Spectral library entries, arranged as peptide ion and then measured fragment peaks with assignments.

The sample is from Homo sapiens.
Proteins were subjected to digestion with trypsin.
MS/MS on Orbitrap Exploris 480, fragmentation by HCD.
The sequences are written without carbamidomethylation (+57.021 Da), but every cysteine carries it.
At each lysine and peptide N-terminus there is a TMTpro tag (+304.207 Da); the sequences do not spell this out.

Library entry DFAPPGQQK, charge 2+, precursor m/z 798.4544
120.081,2% = imm F
138.055,2%
155.081,2% = internal-PG
171.076,2%
173.149,2%
175.119,3%
230.170,15%
233.180,4%
283.139,2% = internal-PGQ
305.214,8% = tag ion
321.209,4%
323.224,4%
348.256,1%
352.197,2%
380.193,5% = internal-PPGQ
388.287,5%
420.240,32% = b1
431.258,3% = y5++
451.319,13% = y1
479.784,19% = y6++
508.251,6% = internal-PPGQQ
526.261,5%
539.315,8% = a2
562.352,3% = y2-NH3
567.309,27% = b2
579.377,9% = y2
610.350,12% = a3
637.340,2%
638.346,51% = b3
654.355,3%
690.410,2% = y3-NH3
705.389,2%
707.437,4% = y3
729.400,5%
735.400,8% = b4
764.457,10% = y4
786.421,2%
789.448,2% = precursor-H2O++
789.940,3% = precursor-NH3++
801.437,6%
802.439,7%
803.444,11%
804.444,14%
844.484,2% = y5-NH3
861.510,30% = y5
871.491,2%
889.475,3% = b6
940.553,2%
941.535,5% = y6-NH3
957.561,2%
958.562,100% = y6
1017.531,6% = b7
1029.600,7% = y7
1145.587,3% = b8
1176.670,4% = y8
1291.696,3%
1366.741,2%
1423.761,2%
1434.768,7%
1435.768,10%
1438.778,6%
1439.779,11%
1440.784,13%
1441.781,14%
Match confidence: very strong, 99%

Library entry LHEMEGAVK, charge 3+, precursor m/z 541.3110
110.071,71% = imm H
143.118,2%
167.081,4%
185.092,3%
187.071,3% = internal-EG
215.084,2%
230.170,11%
232.176,2%
233.095,7% = internal-EM-CO
243.079,3% = internal-EM-H2O
249.098,2% = internal-HE-H2O
256.186,3%
261.090,5% = internal-EM
264.184,20%
267.108,4% = internal-HE
277.680,4%
278.182,75% = b2++
305.214,10% = tag ion
318.111,7% = internal-MEG
323.224,2%
328.204,2%
328.705,19%
342.201,5%
342.703,100% = b3++
385.220,2%
388.287,3%
390.303,10% = a1
394.226,4%
408.223,16% = b4++
417.294,3%
418.297,69% = b1
450.317,3%
451.319,62% = y1
458.746,4%
463.738,2% = b5-H2O++
472.744,14% = b5++
492.249,3% = b6-H2O++
501.255,31% = b6++
522.776,2%
527.361,8% = a2
536.774,5% = b7++
549.384,2%
550.387,29% = y2
554.352,2%
555.356,37% = b2
602.817,2% = y8++
621.424,10% = y3
656.403,5% = a3
677.442,2%
678.445,33% = y4
684.398,21% = b3
784.465,2%
789.477,7% = y5-H2O
807.487,15% = y5
815.438,3% = b4
921.573,2%
922.568,2%
926.584,2%
927.588,2%
938.527,7% = y6
944.480,2% = b5
1001.502,3% = b6
1067.570,2% = y7
1072.540,3% = b7
Match confidence: very strong, 99%

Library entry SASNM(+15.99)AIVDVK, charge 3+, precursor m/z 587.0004
110.071,5%
120.080,6%
157.133,6%
175.118,6%
181.097,4%
184.071,6%
185.164,7%
187.107,6% = internal-VD-CO
191.084,4%
215.102,5% = internal-VD
230.170,12%
232.176,3%
233.180,6%
262.085,3% = internal-NM(+15.99)
266.655,4%
305.214,13% = tag ion
323.224,6%
323.677,16%
332.682,8%
374.200,9%
387.208,3%
387.710,4%
388.287,4%
392.245,8% = b1
397.194,10%
398.190,12%
398.687,7%
401.205,4%
401.706,4%
406.199,59%
406.260,5%
406.701,77%
409.719,7%
441.718,5%
442.219,6%
445.272,4% = b2-H2O
451.319,71% = y1
452.264,4%
452.765,5%
463.282,18% = b2
505.329,9%
532.304,10% = b3-H2O
550.313,13% = b3
550.387,39% = y2
567.341,4%
576.366,19%
636.362,3% = a4
646.346,6% = b4-H2O
664.357,100% = b4
665.413,48% = y3
747.394,7% = b5-CH4SO
764.482,47% = y4
774.467,3%
801.448,3%
811.392,11% = b5
812.394,15%
818.429,10% = b6-CH4SO
819.433,10% = b6-CH4SO 13C
854.433,3% = a6
855.437,5%
877.565,5% = y5
878.567,6%
882.428,22% = b6
883.431,34%
Match confidence: very strong, 99%